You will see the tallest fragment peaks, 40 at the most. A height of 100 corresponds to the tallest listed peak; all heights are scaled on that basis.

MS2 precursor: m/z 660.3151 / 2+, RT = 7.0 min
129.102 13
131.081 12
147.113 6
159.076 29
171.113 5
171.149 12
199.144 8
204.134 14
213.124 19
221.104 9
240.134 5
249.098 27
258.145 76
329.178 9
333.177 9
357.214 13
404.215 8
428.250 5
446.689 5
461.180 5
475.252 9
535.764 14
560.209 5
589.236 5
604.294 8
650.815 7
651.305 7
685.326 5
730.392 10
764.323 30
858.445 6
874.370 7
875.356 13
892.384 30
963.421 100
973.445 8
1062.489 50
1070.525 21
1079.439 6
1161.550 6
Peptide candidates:
1. SAVVAQC[Carbamidomethyl]EAAEGK (prob. 0.99)
PTMs: carbamidomethylation on C7; Monoisotopic mass: 1318.6187 Da; Error: -2.3 ppm; Matched intensity: 74%; Cleavages seen: 11 of 12; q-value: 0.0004; Precursor neutral mass: 1318.616 Da; Residues the ladder does not order: S1-A2
Fragment annotation:
y1 147.113
y2 204.134
y3 333.177
y4 404.215
y5 475.252
y6 604.294
y7 764.323
y8 892.384
y9 963.421
y10 1062.489
y11 1161.550
b2 159.076
b3 258.145
b4 357.214
b5 428.250
y1-18 129.102
y8-18 874.370
y8-17 875.356
b3-18 240.134
a2 131.081
prec-18^2+ 651.305
int. AV 171.113
int. VV-28 171.149
int. VV 199.144

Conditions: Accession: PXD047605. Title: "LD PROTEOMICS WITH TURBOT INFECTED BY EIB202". Organism(s): Scophthalmus maximus. The digest was prepared with trypsin. The measurements used Q Exactive HF as the mass spectrometer and HCD for fragmentation.